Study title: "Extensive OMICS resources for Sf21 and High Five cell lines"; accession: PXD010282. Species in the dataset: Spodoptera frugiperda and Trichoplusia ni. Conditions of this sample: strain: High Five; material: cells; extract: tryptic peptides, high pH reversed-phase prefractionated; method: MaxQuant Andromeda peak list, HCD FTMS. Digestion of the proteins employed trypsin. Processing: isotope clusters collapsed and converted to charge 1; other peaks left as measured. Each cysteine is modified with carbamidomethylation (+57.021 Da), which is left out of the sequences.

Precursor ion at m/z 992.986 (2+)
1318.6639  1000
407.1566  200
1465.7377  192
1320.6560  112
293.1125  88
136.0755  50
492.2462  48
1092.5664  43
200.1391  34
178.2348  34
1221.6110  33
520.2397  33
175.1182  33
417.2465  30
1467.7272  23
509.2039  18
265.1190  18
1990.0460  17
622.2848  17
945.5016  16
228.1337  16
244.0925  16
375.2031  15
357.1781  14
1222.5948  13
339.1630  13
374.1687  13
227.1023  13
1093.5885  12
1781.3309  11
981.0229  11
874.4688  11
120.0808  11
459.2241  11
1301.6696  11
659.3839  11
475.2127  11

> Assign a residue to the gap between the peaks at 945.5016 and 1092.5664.
The gap comes to 147.0648. The residue that fits is phenylalanine (F), residue mass 147.0684.

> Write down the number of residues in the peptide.
Number of residues: 16.

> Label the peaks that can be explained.
y(1)+ +R at 175.1182, y(3)+ +LE at 417.2465, y(7)+ at 874.4688, y(8)+ +A at 945.5016, y(9)+ +F at 1092.5664, y(10)+ +E at 1221.6110, y(11)+ +P at 1318.6639, y(12)+ +F at 1465.7377, b(2)+ +YE at 293.1125, b(3)+ +N at 407.1566, b(4)+ +L at 520.2397, a(2)+ at 265.1190, a(4)+ at 492.2462, int. NL-CO at 200.1391, int. PE at 227.1023, int. NL at 228.1337, int. EN at 244.0925, int. ENL at 357.1781, int. FPE at 374.1687, int. NLF at 375.2031, Imm-F at 120.0808, Imm-Y at 136.0755

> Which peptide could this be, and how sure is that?
YENLFPEFAQSLELER (almost certain)

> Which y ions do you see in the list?
y1, y3, y7, y8, y9, y10, y11 and y12.